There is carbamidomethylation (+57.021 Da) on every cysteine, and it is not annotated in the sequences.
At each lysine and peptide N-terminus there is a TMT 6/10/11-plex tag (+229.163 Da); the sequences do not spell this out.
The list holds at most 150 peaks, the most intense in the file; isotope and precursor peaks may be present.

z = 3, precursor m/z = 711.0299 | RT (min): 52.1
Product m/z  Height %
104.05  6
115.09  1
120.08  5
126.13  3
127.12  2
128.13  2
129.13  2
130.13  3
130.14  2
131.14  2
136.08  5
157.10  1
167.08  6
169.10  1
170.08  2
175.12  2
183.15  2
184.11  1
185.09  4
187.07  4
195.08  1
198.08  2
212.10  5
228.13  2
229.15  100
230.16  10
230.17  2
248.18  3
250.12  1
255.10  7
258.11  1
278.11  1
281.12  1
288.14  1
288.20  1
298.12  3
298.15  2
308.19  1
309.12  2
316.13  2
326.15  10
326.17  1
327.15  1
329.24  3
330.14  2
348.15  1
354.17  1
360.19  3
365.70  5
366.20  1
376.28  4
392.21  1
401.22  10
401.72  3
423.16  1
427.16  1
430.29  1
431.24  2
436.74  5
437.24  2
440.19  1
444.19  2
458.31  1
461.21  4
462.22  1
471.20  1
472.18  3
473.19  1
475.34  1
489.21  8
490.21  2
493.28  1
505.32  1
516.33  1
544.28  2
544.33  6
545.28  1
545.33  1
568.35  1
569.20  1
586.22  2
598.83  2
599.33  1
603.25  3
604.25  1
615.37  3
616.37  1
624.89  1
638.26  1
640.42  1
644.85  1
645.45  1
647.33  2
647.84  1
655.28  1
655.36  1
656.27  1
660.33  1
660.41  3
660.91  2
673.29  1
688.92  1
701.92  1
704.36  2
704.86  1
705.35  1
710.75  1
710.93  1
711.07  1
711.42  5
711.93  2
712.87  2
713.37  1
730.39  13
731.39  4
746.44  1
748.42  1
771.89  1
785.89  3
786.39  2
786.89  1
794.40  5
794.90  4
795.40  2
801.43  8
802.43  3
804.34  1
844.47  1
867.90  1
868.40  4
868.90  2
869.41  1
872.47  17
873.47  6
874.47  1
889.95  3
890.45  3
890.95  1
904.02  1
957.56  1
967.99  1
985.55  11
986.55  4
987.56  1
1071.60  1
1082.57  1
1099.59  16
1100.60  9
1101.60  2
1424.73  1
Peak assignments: y2 = 229.15, y3 = 360.19, y5 = 544.28, b3 = 431.24, b4 = 544.33, b5 = 615.37, b6 = 730.39, b7 = 801.43, b8 = 872.47, b9 = 985.55, b10 = 1099.59, b13 = 1424.73, b10-NH3 = 1082.57, a4 = 516.33, a8 = 844.47, a9 = 957.56, a10 = 1071.60, int. PS-CO = 157.10, int. PS-H2O = 167.08, int. NP-CO = 184.11, int. PS = 185.09, int. AD = 187.07, int. NP = 212.10, int. LN = 228.13, int. NY-CO = 250.12, int. ADA = 258.11, int. NY = 278.11, int. PSM-H2O = 298.12, int. PSM = 316.13, int. NPN = 326.15, int. YPS-H2O = 330.14, int. YPS = 348.15, int. NPNN = 440.19, int. PNNY = 489.21, int. PNNYPS = 673.29, immonium M = 104.05, immonium Y = 136.08, tag ion = 230.17, reporter = 126.13, reporter = 127.12, reporter = 128.13, reporter = 129.13, reporter = 130.13, reporter = 130.14, reporter = 131.14, y2 13C = 230.16, int. NPN 13C = 327.15, int. PNNY 13C = 490.21, y5 13C = 545.28, b4 13C = 545.33, b5 13C = 616.37, b6 13C = 731.39, b7 13C = 802.43, b8 13C = 873.47, b8 13C2 = 874.47, b9 13C = 986.55, b9 13C2 = 987.56, b10 13C = 1100.60, b10 13C2 = 1101.60
Peptide call: GSGIADAALNPNNYPSMPL
Conf.: 99%
Monoisotopic mass: 2130.0618 Da
Precursor error: +2.8 ppm
Matched intensity: 64%
Backbone bonds with an ion: 12 of 18
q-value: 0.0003
Observed mass: 2130.068 Da
Residues the ladder does not order: G1-G3, P11-N13, P15-S16, P18-L19

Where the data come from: The sample originates from Oceanidesulfovibrio marinus. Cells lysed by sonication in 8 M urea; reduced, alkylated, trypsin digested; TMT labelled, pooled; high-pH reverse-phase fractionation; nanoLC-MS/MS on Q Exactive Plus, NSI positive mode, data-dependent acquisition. Recorded for this sample: run type: fraction series; strain: CS1; material: cells. The proteins were cleaved with trypsin. Setup: Q Exactive Plus, HCD.